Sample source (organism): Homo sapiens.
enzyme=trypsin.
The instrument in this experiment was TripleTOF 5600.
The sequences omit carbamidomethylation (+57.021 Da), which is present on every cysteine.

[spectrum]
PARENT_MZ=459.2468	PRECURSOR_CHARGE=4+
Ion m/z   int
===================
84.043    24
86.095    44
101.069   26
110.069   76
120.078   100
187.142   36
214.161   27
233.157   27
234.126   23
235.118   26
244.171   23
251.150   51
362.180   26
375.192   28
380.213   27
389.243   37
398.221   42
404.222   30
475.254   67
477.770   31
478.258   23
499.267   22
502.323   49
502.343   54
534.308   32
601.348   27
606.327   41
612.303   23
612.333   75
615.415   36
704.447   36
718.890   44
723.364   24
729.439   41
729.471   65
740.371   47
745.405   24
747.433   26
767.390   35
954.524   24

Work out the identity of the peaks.
404.222 = y3 +TQR, 475.254 = y4 +A, 612.333 = y5 +H, 740.371 = y6 +Q, 954.524 = y8 +TI, 477.770 = y8^2, 534.308 = y9^2 +L, 606.327 = y11^2 +GS, 718.890 = y13^2 +PQ, 398.221 = b3 +FLH, 767.390 = b7, 723.364 = y6-17, 362.180 = y6-17^2, 380.213 = b3-18, 375.192 = b7-18^2, 251.150 = int(LH), 86.095 = Imm-L/I, 110.069 = Imm-H, 120.078 = Imm-F

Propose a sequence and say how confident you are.
FLHPQGSLTIQHATQR
Certainty: 99%

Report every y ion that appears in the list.
y3, y4, y5, y6, y8, y9, y11 and y13.

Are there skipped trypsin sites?
The peptide contains none.

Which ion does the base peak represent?
The ion observed at m/z 120.078 is Imm-F. It represents the immonium ion of phenylalanine.

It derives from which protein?
Matrix-remodeling-associated protein 5 (MXRA5, Q9NR99), residues 2788 to 2803.